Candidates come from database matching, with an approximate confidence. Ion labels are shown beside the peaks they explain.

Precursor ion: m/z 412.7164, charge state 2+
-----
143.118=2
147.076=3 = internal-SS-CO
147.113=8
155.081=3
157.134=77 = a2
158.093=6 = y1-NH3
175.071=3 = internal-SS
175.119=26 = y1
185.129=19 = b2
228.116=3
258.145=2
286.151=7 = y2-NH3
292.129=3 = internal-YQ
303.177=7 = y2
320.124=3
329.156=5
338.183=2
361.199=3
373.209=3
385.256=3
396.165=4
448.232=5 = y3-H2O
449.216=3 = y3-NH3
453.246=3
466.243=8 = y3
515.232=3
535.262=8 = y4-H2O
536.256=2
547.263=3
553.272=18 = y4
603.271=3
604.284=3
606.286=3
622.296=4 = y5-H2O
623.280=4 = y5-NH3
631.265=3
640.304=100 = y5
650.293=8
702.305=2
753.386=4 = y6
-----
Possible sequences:
1. ALSSYQR	confident, 99%
Chemical formula: C35H57N11O12 | Theoretical neutral mass: 823.4188 Da | Error: -0.7 ppm | Share of listed intensity explained: 80% | Cleavages seen: 6 of 6 | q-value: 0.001 | Precursor neutral mass: 823.418 Da | Residues the ladder does not order: none

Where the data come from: This sample is of Rattus norvegicus origin. Sample conditions: strain: Sprague-Dawley; material: liver; treatment: disulfiram; dose: 100 mg/kg body weight; medium: standard diet; time: 12 weeks. Protease: trypsin. Fragmentation: HCD; instrument: Q Exactive.